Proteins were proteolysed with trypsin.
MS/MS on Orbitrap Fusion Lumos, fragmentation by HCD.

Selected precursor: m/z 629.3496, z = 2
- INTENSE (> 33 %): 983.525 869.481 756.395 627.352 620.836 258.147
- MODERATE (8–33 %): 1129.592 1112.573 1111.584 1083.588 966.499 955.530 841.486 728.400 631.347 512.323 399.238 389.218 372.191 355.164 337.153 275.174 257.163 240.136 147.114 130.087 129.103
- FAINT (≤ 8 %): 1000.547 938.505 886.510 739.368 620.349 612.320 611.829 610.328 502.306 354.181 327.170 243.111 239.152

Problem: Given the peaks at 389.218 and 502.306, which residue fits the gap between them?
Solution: The distance between the peaks is 113.088, which fits the residue mass of leucine or isoleucine (L/I), 113.084.

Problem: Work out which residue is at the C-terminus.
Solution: Lysine, written K.

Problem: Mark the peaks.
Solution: 129.103 y1-18; 130.087 y1-17; 147.114 y1; 243.111 NQ internal; 257.163 y2-18; 258.147 y2-17; 275.174 y2; 372.191 y3-17; 389.218 y3; 399.238 b3; 502.306 y4; 512.323 b4; 610.328 b5-17; 620.349 parent-18^2; 620.836 parent-17^2; 627.352 b5; 631.347 y5; 728.400 a6; 739.368 b6-17; 756.395 b6; 841.486 a7; 869.481 b7; 955.530 a8; 966.499 b8-17; 983.525 b8; 1083.588 y9-18; 1111.584 b9

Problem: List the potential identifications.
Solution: RLEIDELNQK, 99%

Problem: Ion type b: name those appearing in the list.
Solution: b3, b4, b5, b6, b7, b8 and b9.

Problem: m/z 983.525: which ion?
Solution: That's b8 at m/z 983.525, in other words the first 8 residues (RLEIDELN), charge 1+.